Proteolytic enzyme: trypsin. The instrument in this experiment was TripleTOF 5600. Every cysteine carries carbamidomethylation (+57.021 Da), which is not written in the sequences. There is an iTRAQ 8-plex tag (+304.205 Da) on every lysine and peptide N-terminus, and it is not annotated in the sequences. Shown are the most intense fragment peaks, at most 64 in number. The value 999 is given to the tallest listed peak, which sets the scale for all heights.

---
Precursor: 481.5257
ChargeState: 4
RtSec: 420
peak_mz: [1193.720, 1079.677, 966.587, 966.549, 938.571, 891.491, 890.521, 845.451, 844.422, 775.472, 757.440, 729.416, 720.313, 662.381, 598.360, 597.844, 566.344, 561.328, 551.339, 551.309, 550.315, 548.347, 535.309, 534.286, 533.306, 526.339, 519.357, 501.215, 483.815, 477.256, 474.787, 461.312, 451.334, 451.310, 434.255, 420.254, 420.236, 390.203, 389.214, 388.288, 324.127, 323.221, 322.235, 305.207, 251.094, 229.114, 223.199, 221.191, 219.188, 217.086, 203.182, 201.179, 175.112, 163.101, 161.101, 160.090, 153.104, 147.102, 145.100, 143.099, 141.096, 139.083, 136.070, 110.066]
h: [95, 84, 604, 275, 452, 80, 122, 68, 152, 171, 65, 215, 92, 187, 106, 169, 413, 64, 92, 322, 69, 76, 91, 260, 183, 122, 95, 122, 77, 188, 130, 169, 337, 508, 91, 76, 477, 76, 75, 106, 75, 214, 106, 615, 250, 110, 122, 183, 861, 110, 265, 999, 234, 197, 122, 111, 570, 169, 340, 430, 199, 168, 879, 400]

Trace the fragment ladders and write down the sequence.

The neutral mass calculated from the precursor m/z 481.5257 and charge 4+ is 1922.074 Da.

y ions, from the C-terminus, starting at water plus a proton (19.018):
y1 451.310: +432.292 = K(+304.21)
y2 566.344: +115.034 = D
y3 729.416: +163.072 = Y
Remainder from the last y ion to MH+: 1193.66 = a stretch of undetermined residues

b ions read from the N-terminal end; the starting point is a proton (1.007):
b1 420.236: +419.229 = D with the terminal +304.21
b2 477.256: +57.020 = G
b3 534.286: +57.030 = G
b4 966.587: +432.301 = K(+304.21)
b5 1079.677: +113.090 = L/I

b 1079.677 plus y 729.416 differs from the neutral mass plus two protons by 115.00 = D

Peptide: DGGKIDYDK | calculated mass: 1922.088 Da. Telling L from I takes more than these masses.

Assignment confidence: 99%
Fragment ions:
420.236  b1
451.310  y1
474.787  b4-H2O²⁺
477.256  b2
534.286  b3
566.344  y2
597.844  b6²⁺
729.416  y3
844.422  y4
966.587  b4
1079.677  b5